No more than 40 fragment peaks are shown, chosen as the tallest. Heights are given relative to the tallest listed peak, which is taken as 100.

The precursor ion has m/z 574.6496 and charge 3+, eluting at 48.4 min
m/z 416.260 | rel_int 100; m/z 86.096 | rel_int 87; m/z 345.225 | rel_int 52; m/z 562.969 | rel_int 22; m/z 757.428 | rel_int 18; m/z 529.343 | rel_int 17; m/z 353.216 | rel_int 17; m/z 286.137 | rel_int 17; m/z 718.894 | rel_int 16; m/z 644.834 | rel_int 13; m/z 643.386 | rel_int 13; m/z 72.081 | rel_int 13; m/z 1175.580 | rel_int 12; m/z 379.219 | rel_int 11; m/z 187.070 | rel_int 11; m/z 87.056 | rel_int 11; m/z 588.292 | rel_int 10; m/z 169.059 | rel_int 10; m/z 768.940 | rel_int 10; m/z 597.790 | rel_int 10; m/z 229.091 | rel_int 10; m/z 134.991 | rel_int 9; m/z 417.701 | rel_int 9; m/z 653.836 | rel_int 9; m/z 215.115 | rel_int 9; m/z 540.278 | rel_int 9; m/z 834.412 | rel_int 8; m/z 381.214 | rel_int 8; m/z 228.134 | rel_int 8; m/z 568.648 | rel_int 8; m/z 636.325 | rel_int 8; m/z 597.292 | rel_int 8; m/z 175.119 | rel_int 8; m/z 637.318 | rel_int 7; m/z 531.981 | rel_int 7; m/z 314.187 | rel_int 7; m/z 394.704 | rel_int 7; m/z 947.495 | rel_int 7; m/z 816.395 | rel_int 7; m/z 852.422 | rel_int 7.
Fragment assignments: no assignments
Best hit: no confident match
Neutral mass: 1720.927 Da

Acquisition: Origin (species): Morus alba. Sample details: material: suspension culture cells; extract: total protein, phenol extraction, tryptic digest; time: 48 h. Protease used: trypsin. MS/MS on 6550 iFunnel Q-TOF LC/MS, fragmentation by CID.